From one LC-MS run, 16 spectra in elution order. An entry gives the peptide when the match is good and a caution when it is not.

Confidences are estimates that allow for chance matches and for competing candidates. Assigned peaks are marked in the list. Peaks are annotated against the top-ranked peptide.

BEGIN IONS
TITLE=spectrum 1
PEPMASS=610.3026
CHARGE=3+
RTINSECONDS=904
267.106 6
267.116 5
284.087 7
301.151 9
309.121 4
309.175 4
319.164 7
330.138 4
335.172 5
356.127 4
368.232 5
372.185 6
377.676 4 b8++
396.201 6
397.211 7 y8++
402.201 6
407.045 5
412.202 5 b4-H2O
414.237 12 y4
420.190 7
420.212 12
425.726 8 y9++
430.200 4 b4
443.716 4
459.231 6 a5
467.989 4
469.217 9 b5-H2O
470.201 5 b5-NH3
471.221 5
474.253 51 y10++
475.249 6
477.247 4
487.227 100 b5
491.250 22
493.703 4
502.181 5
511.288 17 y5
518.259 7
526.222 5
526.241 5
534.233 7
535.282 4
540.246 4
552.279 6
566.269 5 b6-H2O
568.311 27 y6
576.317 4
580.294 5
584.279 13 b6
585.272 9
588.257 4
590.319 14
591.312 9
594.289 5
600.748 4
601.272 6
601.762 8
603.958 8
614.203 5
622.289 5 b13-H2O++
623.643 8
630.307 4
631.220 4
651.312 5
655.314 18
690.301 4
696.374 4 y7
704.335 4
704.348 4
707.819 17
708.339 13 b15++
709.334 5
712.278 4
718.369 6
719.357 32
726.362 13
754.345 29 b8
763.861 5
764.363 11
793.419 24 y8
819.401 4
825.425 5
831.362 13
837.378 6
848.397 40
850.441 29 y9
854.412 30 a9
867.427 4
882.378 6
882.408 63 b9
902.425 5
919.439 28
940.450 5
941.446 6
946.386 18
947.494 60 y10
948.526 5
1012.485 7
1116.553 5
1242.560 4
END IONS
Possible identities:
1. RGESGPP(ox)GQPGPQGPP(ox)GPK (prob. 70%)

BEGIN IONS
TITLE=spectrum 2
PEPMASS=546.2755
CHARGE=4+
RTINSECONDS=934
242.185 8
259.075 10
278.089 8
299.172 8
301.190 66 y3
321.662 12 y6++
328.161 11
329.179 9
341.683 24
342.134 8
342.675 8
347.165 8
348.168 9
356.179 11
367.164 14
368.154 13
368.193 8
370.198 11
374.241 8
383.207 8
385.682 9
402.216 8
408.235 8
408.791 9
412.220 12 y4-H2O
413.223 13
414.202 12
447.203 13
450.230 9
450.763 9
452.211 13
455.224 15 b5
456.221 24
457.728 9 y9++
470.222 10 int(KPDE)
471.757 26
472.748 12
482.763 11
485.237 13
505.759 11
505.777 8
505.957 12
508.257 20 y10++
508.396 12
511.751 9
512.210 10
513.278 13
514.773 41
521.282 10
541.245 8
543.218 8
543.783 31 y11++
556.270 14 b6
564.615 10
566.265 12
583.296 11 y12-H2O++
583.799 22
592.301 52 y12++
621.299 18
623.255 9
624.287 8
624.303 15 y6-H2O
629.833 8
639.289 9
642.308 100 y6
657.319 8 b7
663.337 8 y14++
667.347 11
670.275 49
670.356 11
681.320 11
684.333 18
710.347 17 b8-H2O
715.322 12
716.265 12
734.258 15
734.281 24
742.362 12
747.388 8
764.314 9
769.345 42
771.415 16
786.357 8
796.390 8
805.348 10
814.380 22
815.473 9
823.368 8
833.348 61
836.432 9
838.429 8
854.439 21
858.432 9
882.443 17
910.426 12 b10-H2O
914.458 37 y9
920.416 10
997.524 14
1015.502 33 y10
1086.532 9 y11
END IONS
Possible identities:
1. KGEGT(-h2o)TTAEAAPATGSKPDEPGK (prob. 15%)
2. KGEGTTT(-h2o)AEAAPATGSKPDEPGK (prob. 10%)
3. KGEGTT(-h2o)TAEAAPATGSKPDEPGK (prob. 10%)
4. KGE(-h2o)GTTTAEAAPATGSKPDEPGK (prob. 5%)

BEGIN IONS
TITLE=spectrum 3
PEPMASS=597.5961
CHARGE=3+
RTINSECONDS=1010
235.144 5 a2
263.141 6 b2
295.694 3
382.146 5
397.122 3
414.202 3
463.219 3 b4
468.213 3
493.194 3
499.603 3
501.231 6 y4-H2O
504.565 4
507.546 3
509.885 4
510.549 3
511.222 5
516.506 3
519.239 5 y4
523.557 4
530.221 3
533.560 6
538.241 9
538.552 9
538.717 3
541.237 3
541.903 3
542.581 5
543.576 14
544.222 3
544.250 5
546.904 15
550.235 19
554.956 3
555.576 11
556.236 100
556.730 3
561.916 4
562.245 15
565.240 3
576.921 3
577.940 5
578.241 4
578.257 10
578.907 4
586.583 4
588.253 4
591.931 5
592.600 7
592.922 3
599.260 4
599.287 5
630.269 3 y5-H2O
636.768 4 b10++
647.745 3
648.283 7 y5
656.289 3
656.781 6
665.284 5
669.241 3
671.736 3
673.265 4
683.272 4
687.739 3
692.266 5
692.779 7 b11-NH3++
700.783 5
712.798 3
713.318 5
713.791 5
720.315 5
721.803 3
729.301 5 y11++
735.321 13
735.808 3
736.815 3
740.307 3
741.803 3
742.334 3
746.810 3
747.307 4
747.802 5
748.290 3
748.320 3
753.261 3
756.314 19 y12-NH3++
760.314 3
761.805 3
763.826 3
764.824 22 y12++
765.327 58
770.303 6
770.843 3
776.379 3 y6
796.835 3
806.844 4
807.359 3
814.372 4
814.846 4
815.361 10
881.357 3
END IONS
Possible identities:
1. YVAEIEKEKEENEK + an iron(III) ion in place of three protons (+52.911 Da) (site open) (prob. 40%)

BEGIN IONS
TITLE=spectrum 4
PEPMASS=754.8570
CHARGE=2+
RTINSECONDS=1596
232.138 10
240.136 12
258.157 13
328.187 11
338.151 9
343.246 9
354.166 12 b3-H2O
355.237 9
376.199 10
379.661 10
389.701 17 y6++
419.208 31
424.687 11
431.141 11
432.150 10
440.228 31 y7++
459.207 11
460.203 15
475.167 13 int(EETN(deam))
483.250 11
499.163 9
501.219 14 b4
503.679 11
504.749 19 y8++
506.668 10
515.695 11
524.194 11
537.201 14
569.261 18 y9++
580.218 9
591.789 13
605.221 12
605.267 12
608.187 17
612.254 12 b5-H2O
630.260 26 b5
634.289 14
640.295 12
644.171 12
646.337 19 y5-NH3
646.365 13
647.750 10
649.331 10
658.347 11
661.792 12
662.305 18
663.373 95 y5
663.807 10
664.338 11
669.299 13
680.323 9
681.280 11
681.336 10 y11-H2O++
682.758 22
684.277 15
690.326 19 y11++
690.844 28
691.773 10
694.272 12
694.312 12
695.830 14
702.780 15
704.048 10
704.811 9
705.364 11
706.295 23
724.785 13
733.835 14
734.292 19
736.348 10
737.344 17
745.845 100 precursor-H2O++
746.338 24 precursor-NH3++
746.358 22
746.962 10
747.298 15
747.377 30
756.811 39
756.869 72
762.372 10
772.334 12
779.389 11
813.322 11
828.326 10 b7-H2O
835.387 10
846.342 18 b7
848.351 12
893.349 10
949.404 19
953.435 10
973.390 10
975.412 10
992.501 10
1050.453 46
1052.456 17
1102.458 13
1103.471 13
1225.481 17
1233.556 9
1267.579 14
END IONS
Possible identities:
1. ELEEETN(deam)AFNRR (prob. 99%)
Stretches of unproven order: L2-E3, A8-R12

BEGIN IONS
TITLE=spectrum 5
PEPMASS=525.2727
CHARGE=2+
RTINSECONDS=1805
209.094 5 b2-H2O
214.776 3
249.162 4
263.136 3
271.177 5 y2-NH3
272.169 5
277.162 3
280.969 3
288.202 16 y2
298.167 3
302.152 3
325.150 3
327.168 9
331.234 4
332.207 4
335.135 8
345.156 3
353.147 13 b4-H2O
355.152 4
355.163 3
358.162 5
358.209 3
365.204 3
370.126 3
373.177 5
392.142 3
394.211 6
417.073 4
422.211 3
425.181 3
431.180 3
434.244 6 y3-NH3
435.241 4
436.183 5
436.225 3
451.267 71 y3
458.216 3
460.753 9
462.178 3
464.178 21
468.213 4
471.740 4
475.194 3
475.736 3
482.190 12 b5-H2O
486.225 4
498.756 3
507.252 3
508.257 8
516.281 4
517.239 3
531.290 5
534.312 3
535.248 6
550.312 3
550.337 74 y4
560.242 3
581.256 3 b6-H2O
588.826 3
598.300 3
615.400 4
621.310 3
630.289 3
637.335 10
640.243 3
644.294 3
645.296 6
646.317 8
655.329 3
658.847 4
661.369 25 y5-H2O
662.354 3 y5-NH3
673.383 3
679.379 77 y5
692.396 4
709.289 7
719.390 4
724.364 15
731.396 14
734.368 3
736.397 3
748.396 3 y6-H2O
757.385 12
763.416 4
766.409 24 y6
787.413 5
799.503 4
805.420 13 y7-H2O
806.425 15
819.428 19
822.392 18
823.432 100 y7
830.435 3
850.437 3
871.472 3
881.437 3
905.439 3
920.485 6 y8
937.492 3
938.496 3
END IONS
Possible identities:
1. EPGSEVYLR (prob. 99%)
Stretches of unproven order: L8-R9

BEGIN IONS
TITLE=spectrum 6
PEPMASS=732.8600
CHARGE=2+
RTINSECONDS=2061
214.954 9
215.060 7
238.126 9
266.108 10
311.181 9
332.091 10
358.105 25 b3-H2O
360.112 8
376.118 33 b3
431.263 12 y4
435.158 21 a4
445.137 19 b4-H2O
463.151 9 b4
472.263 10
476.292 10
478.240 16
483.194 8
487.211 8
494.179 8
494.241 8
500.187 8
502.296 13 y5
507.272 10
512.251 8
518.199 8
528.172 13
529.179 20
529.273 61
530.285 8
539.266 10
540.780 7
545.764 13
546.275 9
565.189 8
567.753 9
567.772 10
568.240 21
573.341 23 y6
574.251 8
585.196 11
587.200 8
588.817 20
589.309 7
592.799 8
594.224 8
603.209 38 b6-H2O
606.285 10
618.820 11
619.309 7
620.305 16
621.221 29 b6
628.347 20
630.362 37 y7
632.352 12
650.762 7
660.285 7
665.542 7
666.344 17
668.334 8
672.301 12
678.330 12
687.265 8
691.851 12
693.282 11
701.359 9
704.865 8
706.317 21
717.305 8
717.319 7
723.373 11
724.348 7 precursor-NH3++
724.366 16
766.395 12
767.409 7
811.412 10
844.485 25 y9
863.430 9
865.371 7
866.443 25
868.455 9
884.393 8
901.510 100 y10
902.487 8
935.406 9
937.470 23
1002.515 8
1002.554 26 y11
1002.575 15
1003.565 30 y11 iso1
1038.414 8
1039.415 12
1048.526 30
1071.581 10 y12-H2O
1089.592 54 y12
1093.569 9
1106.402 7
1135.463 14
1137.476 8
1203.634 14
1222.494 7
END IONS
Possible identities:
1. (fo)-DTMSTGLTGAANVAK (prob. 85%)
Stretches of unproven order: D1-M3, L7-T8, N12-K15

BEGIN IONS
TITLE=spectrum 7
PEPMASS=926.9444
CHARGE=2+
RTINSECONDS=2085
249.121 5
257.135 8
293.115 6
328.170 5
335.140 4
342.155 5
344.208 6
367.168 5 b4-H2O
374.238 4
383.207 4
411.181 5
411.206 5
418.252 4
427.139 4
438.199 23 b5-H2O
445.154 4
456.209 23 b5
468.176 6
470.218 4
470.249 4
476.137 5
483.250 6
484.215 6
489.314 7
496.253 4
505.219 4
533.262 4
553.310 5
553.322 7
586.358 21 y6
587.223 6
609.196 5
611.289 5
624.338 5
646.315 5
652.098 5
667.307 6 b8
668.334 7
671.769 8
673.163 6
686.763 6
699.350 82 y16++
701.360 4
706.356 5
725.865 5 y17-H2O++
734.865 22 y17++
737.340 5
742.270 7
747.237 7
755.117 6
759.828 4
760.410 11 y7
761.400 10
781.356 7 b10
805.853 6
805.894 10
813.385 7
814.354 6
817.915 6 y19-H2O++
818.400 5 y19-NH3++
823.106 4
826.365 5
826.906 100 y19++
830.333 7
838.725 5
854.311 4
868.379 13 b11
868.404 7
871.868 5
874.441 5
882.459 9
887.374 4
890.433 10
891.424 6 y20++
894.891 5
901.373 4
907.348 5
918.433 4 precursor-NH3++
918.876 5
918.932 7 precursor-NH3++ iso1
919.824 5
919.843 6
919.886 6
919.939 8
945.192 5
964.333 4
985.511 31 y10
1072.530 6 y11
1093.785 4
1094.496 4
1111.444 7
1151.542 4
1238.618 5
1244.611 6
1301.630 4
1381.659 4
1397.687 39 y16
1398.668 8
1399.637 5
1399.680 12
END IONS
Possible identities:
1. AEPSAPGGGGSPGAC(pam)PALGTK (prob. 90%)
Stretches of unproven order: P3-S4, P6-G8, P12-A14, P16-K21

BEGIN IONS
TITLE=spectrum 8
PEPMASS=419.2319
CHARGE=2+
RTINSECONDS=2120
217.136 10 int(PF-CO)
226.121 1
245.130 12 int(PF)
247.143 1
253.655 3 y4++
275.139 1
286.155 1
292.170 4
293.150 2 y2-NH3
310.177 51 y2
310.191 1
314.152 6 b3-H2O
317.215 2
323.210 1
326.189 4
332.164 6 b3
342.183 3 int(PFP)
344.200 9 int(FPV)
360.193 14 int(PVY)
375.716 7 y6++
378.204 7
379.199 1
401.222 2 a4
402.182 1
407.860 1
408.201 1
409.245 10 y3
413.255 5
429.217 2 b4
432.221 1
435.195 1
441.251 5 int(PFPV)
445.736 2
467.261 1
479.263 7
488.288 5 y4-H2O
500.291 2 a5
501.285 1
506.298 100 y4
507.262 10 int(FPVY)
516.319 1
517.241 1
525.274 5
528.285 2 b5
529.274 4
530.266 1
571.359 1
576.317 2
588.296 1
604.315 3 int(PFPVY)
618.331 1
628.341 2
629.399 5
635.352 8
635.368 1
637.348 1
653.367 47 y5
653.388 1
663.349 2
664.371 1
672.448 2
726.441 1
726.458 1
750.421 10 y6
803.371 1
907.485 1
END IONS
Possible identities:
1. SPFPVYK (prob. 98%)
Stretches of unproven order: Y6-K7

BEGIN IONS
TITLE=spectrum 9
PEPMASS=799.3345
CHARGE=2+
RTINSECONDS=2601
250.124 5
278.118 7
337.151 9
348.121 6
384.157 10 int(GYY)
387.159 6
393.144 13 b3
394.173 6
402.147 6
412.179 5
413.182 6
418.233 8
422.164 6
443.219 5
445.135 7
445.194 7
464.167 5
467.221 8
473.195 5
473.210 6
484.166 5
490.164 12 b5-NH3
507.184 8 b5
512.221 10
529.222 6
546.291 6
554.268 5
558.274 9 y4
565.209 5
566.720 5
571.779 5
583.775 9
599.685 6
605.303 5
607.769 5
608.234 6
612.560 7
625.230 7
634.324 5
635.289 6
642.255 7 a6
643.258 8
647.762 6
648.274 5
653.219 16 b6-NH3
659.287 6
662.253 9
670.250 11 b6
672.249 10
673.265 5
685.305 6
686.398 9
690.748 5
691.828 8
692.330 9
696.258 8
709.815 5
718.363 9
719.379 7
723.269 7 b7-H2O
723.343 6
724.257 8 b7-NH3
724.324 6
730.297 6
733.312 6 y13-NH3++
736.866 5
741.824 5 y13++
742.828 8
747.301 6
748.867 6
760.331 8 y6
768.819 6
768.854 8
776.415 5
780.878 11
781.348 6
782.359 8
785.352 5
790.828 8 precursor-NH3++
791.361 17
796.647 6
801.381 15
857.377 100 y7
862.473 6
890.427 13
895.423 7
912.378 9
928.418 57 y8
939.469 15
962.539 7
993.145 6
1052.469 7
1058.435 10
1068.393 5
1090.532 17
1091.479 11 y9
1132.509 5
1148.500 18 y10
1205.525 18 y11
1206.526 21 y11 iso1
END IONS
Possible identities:
1. DNYGGYAPSDGYYR (prob. 99%)
Stretches of unproven order: N2-Y3, S9-D10, G11-R14

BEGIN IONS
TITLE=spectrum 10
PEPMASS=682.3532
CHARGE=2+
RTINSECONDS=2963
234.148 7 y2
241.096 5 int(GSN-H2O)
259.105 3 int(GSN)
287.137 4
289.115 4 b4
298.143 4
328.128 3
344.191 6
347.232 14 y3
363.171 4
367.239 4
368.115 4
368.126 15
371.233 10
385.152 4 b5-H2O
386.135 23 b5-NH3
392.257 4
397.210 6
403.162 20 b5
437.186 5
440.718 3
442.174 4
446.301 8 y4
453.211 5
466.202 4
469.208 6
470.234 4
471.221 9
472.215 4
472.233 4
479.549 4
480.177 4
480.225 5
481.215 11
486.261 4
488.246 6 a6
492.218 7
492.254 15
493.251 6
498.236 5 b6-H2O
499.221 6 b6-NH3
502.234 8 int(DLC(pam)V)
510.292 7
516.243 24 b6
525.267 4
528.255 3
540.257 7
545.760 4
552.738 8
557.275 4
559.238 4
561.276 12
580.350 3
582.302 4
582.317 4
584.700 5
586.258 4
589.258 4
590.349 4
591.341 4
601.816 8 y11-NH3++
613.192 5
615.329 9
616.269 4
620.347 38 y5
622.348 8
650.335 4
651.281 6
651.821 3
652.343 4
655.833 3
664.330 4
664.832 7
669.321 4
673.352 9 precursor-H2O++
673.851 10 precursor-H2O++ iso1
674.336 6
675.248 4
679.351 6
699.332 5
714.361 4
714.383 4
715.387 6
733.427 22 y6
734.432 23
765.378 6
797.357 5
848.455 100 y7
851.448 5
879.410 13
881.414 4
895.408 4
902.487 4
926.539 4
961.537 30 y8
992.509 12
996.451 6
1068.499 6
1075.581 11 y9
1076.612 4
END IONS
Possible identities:
1. GSGSNIDLC(pam)VISK (prob. 99%)
Stretches of unproven order: G1-S4, S12-K13

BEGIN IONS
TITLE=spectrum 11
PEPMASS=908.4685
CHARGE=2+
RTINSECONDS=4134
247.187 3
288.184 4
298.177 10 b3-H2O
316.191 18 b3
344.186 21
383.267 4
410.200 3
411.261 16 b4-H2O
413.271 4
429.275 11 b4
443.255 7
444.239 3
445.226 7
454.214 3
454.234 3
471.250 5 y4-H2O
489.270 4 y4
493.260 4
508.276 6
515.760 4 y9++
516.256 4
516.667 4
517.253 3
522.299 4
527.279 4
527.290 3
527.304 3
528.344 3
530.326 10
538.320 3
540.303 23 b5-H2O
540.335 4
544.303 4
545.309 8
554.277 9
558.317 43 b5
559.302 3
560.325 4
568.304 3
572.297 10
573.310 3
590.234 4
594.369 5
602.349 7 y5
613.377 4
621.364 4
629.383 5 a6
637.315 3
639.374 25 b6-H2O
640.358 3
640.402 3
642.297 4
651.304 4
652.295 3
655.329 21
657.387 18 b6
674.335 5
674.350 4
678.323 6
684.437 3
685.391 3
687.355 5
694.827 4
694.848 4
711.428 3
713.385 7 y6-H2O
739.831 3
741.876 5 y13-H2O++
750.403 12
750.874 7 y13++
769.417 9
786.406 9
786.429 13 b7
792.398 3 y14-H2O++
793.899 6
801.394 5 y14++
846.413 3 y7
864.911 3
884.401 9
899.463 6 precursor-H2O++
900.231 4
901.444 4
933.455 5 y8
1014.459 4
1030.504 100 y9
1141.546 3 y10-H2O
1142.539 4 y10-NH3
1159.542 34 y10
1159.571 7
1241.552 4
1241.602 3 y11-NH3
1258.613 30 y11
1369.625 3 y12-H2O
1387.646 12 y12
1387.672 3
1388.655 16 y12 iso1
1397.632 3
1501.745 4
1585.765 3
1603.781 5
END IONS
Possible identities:
1. TITLEVEPSDT(fo)IENVK (prob. 55%)
2. TITLEVEPS(fo)DTIENVK (prob. 35%)

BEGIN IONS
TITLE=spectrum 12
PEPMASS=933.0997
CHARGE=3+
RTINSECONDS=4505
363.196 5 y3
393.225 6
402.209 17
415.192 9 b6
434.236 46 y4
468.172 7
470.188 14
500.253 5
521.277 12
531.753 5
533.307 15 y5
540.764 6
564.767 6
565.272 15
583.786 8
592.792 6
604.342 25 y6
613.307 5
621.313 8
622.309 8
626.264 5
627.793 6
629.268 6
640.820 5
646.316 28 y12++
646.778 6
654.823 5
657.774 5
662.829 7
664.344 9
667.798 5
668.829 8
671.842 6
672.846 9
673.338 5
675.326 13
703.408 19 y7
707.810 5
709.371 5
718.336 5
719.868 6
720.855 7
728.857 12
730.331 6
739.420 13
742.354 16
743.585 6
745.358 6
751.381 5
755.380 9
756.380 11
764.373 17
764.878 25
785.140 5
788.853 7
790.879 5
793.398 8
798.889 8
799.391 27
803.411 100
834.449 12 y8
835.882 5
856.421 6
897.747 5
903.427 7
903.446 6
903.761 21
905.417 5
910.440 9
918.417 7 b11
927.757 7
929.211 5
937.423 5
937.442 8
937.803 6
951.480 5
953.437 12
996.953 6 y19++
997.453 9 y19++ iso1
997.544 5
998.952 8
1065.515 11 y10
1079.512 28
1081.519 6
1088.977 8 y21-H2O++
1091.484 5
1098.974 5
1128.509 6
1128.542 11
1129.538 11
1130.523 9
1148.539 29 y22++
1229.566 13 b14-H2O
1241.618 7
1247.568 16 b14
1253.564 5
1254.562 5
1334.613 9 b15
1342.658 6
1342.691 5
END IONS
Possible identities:
1. GAGAASSTDSLDTLSN(deam)GPEGC(pam)MVAVATSR (prob. 70%)
2. GAGAASSTDSLDTLSNGPEGC(pam)MVAVATSR picked at isotope +1 (prob. 25%)

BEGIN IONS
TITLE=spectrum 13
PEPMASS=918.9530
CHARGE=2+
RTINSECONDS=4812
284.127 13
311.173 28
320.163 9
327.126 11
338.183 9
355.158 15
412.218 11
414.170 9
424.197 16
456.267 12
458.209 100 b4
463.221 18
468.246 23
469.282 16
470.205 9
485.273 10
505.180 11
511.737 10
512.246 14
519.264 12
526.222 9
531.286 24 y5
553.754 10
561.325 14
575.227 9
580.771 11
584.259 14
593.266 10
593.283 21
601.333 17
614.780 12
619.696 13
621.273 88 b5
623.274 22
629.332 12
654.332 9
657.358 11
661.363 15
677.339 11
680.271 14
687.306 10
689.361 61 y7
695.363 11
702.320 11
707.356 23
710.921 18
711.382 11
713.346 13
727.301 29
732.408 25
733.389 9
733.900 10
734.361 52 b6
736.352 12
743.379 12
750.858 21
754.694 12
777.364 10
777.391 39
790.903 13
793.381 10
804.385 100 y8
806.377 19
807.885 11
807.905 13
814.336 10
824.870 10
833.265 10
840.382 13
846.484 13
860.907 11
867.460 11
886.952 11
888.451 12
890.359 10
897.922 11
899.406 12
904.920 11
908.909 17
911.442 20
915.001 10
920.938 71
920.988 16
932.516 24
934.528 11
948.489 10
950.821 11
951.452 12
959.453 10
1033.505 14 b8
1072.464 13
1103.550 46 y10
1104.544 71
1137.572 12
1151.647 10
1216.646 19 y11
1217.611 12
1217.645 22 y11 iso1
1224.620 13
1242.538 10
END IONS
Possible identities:
1. (fo)-VQAMYIWIDGTGEGLR (prob. 40%)

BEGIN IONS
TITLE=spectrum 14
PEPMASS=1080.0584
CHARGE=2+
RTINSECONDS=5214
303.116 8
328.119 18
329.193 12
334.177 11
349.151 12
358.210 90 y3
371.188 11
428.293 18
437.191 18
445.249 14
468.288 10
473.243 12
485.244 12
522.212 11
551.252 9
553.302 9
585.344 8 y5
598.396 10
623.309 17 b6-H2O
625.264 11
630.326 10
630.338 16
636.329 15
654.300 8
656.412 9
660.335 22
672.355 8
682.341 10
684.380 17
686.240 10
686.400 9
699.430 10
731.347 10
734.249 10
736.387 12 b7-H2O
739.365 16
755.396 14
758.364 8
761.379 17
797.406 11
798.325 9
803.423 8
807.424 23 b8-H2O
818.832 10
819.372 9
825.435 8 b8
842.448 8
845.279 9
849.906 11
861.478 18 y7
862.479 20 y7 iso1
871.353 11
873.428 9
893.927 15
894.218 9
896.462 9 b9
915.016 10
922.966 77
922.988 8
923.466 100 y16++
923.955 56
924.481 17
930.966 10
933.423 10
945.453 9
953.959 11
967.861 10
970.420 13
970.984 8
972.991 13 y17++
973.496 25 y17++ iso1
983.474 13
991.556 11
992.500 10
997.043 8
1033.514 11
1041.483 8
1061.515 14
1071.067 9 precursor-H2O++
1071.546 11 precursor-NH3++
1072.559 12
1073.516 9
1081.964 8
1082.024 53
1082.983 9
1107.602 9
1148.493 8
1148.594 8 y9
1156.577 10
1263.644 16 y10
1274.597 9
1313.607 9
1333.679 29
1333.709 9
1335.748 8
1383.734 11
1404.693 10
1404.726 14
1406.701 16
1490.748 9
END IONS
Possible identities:
1. LTVPDDIAAN(deam)C(pam)IYLNIPNK (prob. 55%)
2. LTVPDDIAANC(pam)IYLNIPNK picked at isotope +1 (prob. 15%)
3. LTVPDDIAANC(pam)IYLN(deam)IPNK (prob. 10%)

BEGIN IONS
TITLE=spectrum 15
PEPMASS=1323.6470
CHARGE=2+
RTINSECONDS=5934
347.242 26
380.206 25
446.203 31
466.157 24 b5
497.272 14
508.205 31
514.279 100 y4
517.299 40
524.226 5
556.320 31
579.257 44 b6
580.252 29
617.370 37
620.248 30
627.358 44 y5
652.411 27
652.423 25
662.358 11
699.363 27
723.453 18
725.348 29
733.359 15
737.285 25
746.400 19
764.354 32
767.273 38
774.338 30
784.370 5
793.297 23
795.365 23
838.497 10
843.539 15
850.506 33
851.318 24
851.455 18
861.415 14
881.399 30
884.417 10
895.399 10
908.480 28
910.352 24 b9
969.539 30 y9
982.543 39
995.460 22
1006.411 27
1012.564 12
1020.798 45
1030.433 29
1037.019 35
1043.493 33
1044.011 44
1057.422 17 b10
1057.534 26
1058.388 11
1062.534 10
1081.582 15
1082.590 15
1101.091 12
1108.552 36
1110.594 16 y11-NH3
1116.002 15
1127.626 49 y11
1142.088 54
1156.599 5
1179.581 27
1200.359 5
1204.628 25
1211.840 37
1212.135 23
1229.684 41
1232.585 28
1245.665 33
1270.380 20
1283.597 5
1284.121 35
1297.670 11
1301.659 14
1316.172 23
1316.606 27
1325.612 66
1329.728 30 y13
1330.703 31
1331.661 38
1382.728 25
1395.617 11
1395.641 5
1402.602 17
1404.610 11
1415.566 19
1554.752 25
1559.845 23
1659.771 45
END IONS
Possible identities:
1. ASGVC(triox)IDSEFFLTTASGVSVLPQNR (prob. 35%)

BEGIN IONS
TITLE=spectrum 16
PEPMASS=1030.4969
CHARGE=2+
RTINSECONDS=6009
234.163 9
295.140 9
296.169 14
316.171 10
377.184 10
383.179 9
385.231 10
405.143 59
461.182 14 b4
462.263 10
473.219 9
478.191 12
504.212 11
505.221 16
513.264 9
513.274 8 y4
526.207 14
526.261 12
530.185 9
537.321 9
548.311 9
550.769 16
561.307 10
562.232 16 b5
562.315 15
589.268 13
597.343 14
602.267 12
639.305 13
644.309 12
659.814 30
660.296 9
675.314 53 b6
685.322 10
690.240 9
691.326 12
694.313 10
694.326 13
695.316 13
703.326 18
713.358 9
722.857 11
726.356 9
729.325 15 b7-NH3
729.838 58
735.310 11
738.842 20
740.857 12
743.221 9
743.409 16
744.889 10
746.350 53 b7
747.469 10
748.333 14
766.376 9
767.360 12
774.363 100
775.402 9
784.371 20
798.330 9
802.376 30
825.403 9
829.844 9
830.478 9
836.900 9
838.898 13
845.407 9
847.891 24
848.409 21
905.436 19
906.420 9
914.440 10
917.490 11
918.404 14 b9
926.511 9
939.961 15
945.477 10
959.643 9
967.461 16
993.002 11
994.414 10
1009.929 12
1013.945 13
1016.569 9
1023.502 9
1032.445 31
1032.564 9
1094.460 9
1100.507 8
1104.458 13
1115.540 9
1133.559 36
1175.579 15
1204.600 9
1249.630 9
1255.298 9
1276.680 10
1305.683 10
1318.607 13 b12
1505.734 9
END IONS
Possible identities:
1. NQMSTIAGDC(pam)LLSAAFIAY (prob. 90%)
Stretches of unproven order: N1-S4, G8-D9, C10-L12, S13-A15, F16-Y19

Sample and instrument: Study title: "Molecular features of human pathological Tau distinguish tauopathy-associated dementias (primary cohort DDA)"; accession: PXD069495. Source species: Homo sapiens. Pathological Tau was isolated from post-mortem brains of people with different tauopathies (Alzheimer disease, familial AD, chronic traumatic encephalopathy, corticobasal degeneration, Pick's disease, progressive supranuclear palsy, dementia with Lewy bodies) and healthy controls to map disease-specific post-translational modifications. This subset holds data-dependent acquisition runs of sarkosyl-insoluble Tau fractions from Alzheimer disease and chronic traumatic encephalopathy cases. Experimental condition: material: cerebral cortex; clinical group: Alzheimer disease; extract: sarkosyl-insoluble fraction. The protease here was trypsin. The mass spectrometer used for acquisition was timsTOF Pro.